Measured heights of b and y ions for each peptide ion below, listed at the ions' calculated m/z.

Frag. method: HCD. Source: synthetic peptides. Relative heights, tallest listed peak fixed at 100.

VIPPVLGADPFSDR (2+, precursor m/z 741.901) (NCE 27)
213.16 1 b2
587.30 3 y11++
621.30 6 y5
635.82 100 y12++
864.38 2 y8
977.47 1 y9
1173.59 2 y11
1270.64 2 y12

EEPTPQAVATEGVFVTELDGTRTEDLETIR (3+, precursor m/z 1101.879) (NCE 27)
175.12 17 y1
259.09 25 b2
389.25 12 y3
457.19 17 b4
631.38 33 y5
645.84 25 y11++
703.35 4 y12++
753.34 8 b7
852.41 12 b8
874.94 8 y15++
875.45 8 y7
924.47 8 y16++
998.01 25 y17++
1047.54 8 y18++
1076.05 37 y19++
1140.57 21 y20++
1191.10 54 y21++
1226.61 100 y22++
1233.64 4 y10
1276.15 67 y23++
1290.66 17 y11
1311.67 46 y24++
1375.70 12 y25++
1424.22 58 y26++
1523.27 12 y28++

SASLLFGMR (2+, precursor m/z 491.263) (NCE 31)
159.08 35 b2
175.12 9 y1
246.11 25 b3
306.16 3 y2
312.17 3 y5++
359.19 7 b4
363.18 30 y3
472.28 2 b5
510.25 100 y4
623.33 99 y5
736.42 29 y6
823.45 75 y7
894.49 3 y8